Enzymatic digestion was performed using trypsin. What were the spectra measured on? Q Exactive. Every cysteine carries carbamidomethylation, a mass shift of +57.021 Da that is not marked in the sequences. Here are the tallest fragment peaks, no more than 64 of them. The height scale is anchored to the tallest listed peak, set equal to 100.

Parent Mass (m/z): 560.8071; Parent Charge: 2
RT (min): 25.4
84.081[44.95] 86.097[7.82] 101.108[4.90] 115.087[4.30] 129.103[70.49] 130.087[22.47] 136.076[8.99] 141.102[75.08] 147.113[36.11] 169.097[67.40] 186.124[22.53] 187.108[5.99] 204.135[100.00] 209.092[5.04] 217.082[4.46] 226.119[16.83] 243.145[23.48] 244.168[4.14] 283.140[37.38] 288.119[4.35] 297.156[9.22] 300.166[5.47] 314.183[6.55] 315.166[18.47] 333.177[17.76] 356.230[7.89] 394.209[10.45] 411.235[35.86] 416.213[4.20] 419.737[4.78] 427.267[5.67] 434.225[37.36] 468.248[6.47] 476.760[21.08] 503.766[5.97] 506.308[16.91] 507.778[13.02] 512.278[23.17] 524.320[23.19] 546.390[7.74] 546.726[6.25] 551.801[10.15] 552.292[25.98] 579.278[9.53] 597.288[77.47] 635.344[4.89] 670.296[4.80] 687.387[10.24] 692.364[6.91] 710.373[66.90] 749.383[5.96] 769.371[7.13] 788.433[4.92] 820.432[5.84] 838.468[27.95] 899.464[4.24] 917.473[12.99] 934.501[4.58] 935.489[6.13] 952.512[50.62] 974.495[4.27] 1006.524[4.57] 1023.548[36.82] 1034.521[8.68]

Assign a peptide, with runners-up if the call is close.
PANKIYTEGK
Confidence in the match: 0.99
Competing matches: none

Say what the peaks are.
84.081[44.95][immonium K-NH3] 86.097[7.82][immonium L/I] 101.108[4.90][immonium K] 115.087[4.30][unassigned] 129.103[70.49][y1-H2O] 130.087[22.47][y1-NH3] 136.076[8.99][immonium Y] 141.102[75.08][a2] 147.113[36.11][y1] 169.097[67.40][b2] 186.124[22.53][y2-H2O] 187.108[5.99][y2-NH3] 204.135[100.00][y2] 209.092[5.04][unassigned] 217.082[4.46][unassigned] 226.119[16.83][unassigned] 243.145[23.48][NK internal] 244.168[4.14][unassigned] 283.140[37.38][b3] 288.119[4.35][TEG internal] 297.156[9.22][unassigned] 300.166[5.47][unassigned] 314.183[6.55][ANK internal] 315.166[18.47][y3-H2O] 333.177[17.76][y3] 356.230[7.89][NKI internal] 394.209[10.45][b4-NH3] 411.235[35.86][b4] 416.213[4.20][y4-H2O] 419.737[4.78][y7++] 427.267[5.67][ANKI internal] 434.225[37.36][y4] 468.248[6.47][y8-NH3++] 476.760[21.08][y8++] 503.766[5.97][y9-NH3++] 506.308[16.91][b5-H2O] 507.778[13.02][unassigned] 512.278[23.17][y9++] 524.320[23.19][b5] 546.390[7.74][unassigned] 546.726[6.25][unassigned] 551.801[10.15][parent-H2O++] 552.292[25.98][parent-NH3++] 579.278[9.53][y5-H2O] 597.288[77.47][y5] 635.344[4.89][unassigned] 670.296[4.80][unassigned] 687.387[10.24][b6] 692.364[6.91][y6-H2O] 710.373[66.90][y6] 749.383[5.96][unassigned] 769.371[7.13][unassigned] 788.433[4.92][b7] 820.432[5.84][unassigned] 838.468[27.95][y7] 899.464[4.24][b8-H2O] 917.473[12.99][b8] 934.501[4.58][y8-H2O] 935.489[6.13][y8-NH3] 952.512[50.62][y8] 974.495[4.27][b9] 1006.524[4.57][y9-NH3] 1023.548[36.82][y9] 1034.521[8.68][unassigned]

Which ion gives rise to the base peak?
The ion y2 accounts for m/z 204.135: the last 2 residues (GK), charge 1+.

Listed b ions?
b2, b3, b4, b5, b6, b7, b8 and b9.